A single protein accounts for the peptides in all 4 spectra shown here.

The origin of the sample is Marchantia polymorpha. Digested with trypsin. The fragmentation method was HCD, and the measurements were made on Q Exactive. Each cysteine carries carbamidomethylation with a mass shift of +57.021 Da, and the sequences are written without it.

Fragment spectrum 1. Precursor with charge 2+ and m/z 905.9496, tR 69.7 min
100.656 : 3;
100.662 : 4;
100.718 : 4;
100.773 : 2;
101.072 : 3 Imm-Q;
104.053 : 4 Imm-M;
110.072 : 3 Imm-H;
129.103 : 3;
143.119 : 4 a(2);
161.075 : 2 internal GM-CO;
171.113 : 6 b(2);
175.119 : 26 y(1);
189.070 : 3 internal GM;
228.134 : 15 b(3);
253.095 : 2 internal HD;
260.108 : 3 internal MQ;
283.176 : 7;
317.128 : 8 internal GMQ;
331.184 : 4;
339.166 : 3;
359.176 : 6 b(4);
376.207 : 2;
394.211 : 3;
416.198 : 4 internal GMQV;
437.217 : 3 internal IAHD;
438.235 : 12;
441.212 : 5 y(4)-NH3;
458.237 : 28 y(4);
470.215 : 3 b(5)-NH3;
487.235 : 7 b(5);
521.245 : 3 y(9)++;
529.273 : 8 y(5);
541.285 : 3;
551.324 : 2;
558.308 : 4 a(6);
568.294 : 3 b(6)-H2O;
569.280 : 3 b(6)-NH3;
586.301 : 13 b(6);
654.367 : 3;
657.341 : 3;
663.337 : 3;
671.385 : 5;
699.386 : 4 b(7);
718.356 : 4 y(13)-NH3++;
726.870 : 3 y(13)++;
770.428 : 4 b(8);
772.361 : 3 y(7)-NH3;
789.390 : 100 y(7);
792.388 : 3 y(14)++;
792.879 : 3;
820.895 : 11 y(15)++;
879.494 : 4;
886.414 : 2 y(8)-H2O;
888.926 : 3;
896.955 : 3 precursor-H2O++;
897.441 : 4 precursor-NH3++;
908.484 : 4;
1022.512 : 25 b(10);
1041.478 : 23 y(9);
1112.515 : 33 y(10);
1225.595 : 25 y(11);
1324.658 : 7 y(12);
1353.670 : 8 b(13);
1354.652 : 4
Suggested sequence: GLGMQVIAHDPYAPADR
Chance of being right: 0.99
Runners-up: none

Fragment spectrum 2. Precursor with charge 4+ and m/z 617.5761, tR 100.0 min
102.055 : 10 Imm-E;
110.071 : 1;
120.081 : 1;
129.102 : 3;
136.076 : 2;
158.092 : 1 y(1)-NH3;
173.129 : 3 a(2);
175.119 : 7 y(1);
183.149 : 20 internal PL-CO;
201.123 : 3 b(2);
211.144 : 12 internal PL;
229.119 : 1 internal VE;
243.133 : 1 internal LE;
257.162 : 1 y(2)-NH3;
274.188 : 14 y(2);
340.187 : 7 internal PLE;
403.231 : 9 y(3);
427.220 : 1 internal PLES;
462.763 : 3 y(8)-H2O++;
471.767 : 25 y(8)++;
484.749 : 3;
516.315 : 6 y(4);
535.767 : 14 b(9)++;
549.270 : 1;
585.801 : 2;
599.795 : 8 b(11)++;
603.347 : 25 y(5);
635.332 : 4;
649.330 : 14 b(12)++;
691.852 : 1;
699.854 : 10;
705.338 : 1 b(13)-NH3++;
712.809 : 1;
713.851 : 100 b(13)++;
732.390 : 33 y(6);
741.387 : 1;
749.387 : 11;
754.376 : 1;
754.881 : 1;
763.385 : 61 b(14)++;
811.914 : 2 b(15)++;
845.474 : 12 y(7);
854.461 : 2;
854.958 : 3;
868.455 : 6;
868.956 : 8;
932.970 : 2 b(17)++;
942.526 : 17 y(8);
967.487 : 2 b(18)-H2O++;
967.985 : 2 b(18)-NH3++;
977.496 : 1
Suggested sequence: ISEERRPSDGAVEVPLESIEVR
Chance of being right: 0.99
Runners-up: none

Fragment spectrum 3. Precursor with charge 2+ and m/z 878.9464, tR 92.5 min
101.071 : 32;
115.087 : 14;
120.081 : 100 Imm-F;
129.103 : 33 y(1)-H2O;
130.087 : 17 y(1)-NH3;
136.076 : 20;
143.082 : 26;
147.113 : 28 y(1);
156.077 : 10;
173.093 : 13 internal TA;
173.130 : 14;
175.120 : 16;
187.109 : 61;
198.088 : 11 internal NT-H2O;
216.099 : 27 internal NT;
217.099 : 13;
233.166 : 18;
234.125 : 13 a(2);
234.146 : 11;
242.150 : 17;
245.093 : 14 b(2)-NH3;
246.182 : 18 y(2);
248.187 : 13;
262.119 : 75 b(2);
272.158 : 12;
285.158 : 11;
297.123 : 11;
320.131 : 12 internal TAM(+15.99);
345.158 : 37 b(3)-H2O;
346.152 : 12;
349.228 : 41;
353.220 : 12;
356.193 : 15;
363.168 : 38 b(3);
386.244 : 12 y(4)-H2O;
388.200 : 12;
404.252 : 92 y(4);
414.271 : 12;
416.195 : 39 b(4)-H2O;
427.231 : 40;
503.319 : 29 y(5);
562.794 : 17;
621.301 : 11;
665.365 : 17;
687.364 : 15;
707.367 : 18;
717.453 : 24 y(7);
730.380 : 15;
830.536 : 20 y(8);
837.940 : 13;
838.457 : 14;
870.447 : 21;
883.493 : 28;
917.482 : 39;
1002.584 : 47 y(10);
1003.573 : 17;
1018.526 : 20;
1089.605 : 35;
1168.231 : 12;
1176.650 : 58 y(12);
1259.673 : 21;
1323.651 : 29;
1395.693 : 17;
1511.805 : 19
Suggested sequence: FNTAM(+15.99)SSGDITLVGTVK
Chance of being right: 0.99
Runners-up: none

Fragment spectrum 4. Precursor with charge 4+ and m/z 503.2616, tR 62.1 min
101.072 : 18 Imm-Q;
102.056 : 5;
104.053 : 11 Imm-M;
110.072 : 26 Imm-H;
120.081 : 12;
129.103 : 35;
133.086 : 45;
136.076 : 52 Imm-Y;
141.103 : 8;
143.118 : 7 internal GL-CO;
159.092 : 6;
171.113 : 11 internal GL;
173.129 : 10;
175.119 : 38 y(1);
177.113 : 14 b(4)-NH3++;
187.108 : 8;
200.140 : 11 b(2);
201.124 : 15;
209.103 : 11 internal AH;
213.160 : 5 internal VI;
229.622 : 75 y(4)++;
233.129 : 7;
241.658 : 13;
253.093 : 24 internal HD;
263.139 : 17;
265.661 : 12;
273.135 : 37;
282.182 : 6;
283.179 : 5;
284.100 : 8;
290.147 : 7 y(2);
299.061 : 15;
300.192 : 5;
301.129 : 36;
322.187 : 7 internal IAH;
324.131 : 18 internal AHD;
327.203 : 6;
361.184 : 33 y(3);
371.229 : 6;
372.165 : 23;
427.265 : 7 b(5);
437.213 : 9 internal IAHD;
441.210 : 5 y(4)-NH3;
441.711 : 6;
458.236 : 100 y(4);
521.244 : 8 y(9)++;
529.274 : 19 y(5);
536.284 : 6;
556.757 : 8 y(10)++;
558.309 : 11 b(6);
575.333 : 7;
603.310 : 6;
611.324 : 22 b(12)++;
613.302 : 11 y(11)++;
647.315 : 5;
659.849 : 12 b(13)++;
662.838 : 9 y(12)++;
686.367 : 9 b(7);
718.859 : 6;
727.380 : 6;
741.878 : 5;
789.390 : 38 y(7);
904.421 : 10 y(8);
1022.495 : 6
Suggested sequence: AKGLGMQVIAHDPYAPADR
Chance of being right: 0.99
Runners-up: none

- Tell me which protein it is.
  D-3-phosphoglycerate dehydrogenase (AXG93_1333s1150, A0A176WQX5).

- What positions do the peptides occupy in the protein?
  AKGLGMQVIAHDPYAPADR (247-265), GLGMQVIAHDPYAPADR (249-265), ISEERRPSDGAVEVPLESIEVR (491-512), FNTAMSSGDITLVGTVK (520-536).

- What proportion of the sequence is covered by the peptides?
  9%, that is 58 of 630 residues.